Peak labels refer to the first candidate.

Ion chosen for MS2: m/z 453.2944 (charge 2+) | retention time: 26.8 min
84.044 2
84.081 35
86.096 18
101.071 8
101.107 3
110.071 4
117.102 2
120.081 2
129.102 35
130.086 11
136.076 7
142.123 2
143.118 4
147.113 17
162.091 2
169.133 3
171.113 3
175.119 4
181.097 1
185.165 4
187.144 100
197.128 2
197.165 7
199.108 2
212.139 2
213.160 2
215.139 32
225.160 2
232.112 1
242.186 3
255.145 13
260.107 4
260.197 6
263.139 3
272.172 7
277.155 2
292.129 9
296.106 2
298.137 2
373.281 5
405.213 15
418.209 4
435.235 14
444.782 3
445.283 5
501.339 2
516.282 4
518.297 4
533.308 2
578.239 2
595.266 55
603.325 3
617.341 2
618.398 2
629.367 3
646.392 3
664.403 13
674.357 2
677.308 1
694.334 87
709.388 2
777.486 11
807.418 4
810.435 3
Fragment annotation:
imm. Q-NH3	84.044
imm. K-NH3	84.081
imm. L/I	86.096
imm. Q	101.071
a1	101.107
y1-H2O	129.102
y1-NH3	130.086
imm. Y	136.076
y1	147.113
b2-NH3	225.160
b2	242.186
y2	260.197
y3	373.281
p-NH3²⁺	444.782
y4	501.339
b4-NH3	516.282
b4	533.308
a5	618.398
b5-NH3	629.367
b5	646.392
y5	664.403
y6	777.486
Suggested sequence: KLYQLLK - 95%
Modifications: none
Elemental formula: C44H76N10O10
Precursor error: -0.4 ppm
Backbone bonds with an ion: 6 of 6
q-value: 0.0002
Precursor neutral mass: 904.574 Da

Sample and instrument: Sample source (organism): Prevotella intermedia ATCC 25611 = DSM 20706. Conditions of this sample: strain: ATCC 25611. Digest: trypsin. The peptides were measured on Orbitrap Fusion Lumos.